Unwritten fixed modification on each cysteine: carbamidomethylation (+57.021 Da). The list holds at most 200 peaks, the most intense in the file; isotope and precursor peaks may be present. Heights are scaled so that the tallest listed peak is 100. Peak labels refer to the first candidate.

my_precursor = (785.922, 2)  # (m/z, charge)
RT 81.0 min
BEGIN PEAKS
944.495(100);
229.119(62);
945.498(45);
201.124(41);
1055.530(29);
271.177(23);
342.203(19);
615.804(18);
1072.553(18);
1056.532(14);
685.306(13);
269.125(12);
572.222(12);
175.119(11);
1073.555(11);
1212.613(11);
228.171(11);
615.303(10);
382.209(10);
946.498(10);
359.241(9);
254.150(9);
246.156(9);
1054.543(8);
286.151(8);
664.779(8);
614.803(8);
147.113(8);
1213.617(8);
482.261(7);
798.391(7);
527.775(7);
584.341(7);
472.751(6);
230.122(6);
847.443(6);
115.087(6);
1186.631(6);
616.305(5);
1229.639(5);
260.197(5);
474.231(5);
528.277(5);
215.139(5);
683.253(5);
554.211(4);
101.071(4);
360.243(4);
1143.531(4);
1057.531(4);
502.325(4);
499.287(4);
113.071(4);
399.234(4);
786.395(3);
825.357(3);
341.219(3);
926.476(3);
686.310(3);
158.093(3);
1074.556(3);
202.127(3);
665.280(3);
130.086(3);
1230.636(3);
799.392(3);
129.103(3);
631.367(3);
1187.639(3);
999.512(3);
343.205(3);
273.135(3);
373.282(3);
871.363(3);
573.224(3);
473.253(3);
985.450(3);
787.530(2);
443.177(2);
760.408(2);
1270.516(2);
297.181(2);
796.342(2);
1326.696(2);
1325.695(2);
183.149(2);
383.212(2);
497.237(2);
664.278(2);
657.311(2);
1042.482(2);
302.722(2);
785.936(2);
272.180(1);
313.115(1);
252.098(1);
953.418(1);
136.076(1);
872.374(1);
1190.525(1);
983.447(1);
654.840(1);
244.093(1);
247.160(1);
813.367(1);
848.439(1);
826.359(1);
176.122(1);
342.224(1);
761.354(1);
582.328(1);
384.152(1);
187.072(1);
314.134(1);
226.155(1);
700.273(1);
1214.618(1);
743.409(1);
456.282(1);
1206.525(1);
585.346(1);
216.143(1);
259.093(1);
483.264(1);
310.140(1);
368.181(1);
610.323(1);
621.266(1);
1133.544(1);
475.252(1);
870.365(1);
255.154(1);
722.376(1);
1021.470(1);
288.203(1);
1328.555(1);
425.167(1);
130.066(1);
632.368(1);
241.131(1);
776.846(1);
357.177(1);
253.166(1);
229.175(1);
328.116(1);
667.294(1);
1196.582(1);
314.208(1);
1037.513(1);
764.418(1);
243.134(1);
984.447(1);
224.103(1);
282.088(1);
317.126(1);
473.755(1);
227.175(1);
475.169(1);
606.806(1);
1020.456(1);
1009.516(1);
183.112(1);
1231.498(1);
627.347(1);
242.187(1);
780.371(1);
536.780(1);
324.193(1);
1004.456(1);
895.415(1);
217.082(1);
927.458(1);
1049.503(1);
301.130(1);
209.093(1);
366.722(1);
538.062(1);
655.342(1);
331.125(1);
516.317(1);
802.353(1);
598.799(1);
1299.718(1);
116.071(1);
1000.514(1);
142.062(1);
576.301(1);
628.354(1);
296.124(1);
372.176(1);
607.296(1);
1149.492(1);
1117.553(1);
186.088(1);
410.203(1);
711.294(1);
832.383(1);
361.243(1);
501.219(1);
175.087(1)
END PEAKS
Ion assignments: y8 at 944.495 | b2 at 229.119 | y8 13C at 945.498 | a2 at 201.124 | y9-NH3 at 1055.530 | internal-IR(cit) at 271.177 | b3 at 342.203 | y9 at 1072.553 | y9-NH3 13C at 1056.532 | internal-PSEEEI at 685.306 | internal-PSEEE at 572.222 | y9 13C at 1073.555 | y10-NH3 at 1212.613 | y8 13C2 at 946.498 | y9-H2O at 1054.543 | internal-R(cit)Q at 286.151 | y1 at 147.113 | y10-NH3 13C at 1213.617 | b4-NH3 at 482.261 | y9-H2O^2+ at 527.775 | y8^2+ at 472.751 | b2 13C at 230.122 | y7 at 847.443 | y10 at 1229.639 | y2 at 260.197 | y9-H2O^2+ 13C at 528.277 | internal-EI-CO at 215.139 | imm(Q) at 101.071 | y9-NH3 13C2 at 1057.531 | y4 at 502.325 | b4 at 499.287 | internal-IR(cit)Q at 399.234 | y8-H2O at 926.476 | internal-PSEEEI 13C at 686.310 | y9 13C2 at 1074.556 | a2 13C at 202.127 | y1-NH3 at 130.086 | y10 13C at 1230.636 | y1-H2O at 129.103 | y5 at 631.367 | b3 13C at 343.205 | y3 at 373.282 | internal-PSEEE 13C at 573.224 | y8^2+ 13C at 473.253 | internal-PSEE at 443.177 | y6 at 760.408 | y11-NH3 13C at 1326.696 | y11-NH3 at 1325.695 | internal-IR(cit) 13C at 272.180 | y7 13C at 848.439 | internal-PSE at 314.134 | y10-NH3 13C2 at 1214.618 | internal-EI-CO 13C at 216.143 | internal-EE at 259.093 | b4-NH3 13C at 483.264 | b5-NH3 at 610.323 | y5 13C at 632.368 | a3 at 314.208 | internal-EI at 243.134 | y8^2+ 13C2 at 473.755 | internal-II at 227.175 | internal-SEEE at 475.169 | y10-NH3^2+ at 606.806 | b5 at 627.347 | y2-H2O at 242.187 | y9^2+ at 536.780 | b3-H2O at 324.193 | internal-SE at 217.082 | internal-PSE-H2O at 296.124 | internal-EEI at 372.176 | internal-EEEI at 501.219
Candidate peptides:
#1 DIIR(cit)QPSEEEIIK | near certain, 99%
Mods: citrullination on R4
Monoisotopic mass: 1569.8250 Da
Protein: Astrocytic phosphoprotein PEA-15 (PEA15, Q15121)
Species: Homo sapiens
Neutral mass: 1569.829 Da

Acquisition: Organism(s): Homo sapiens. Sample details: material: saliva; clinical group: healthy; fraction: 1. The peptides result from digestion with trypsin. Fragmentation type: HCD.